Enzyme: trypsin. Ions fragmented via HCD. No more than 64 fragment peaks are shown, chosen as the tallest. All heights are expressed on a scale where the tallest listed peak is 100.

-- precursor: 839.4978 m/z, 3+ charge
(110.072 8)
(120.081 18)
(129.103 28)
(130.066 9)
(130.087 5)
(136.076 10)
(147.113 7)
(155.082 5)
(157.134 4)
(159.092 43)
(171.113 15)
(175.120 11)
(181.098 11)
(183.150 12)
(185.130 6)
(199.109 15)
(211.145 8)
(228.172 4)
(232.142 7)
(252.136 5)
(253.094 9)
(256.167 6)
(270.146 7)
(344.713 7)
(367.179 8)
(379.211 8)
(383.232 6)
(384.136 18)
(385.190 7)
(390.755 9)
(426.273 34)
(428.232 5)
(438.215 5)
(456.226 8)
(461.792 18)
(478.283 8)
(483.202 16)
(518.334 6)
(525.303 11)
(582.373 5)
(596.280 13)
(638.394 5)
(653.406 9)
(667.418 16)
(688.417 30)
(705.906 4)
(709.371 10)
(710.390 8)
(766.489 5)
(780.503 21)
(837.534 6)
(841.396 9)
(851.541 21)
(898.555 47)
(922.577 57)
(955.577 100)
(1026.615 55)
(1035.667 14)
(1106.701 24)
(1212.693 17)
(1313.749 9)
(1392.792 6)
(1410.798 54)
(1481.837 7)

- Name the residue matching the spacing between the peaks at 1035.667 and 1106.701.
  The interval measures 71.034 and matches alanine (A), residue mass 71.037.

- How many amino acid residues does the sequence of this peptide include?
  Number of residues: 25.

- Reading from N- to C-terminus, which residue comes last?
  Arginine (R).

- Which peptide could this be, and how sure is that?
  - GLVKPTAIAAIAPTWAGPLPIVFGR - 0.99

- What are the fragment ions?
  955.58 = y9+ | 922.58 = b10+ | 1026.62 = y10+ | 1410.80 = y13+ | 898.56 = y8+ | 159.09 = imm W | 426.27 = b9++ | 688.42 = y6+ | 1106.70 = b12+ | 851.54 = b9+ | 780.50 = b8+ | 120.08 = imm F | 461.79 = b10++ | 1212.69 = y11+ | 667.42 = b7+ | 199.11 = int PT | 171.11 = b2+ | 1035.67 = b11+ | 183.15 = int PL-CO | 181.10 = int PT-H2O | 525.30 = int PTAIAA | 175.12 = y1+ | 390.76 = b8++ | 1313.75 = y12+ | 211.15 = int PL | 478.28 = y4+ | 367.18 = int PTW-H2O | 456.23 = int APTW | 379.21 = y3+ | 1481.84 = y14+ | 385.19 = int PTW | 270.15 = int PTA | 232.14 = y2+ | 344.71 = y6++ | 518.33 = b11++ | 256.17 = int AIA | 1392.79 = y13-H2O+ | 383.23 = int PTAI | 185.13 = int AI | 155.08 = int GP | 252.14 = int PTA-H2O | 228.17 = int VK | 705.91 = y13++ | 157.13 = int AI-CO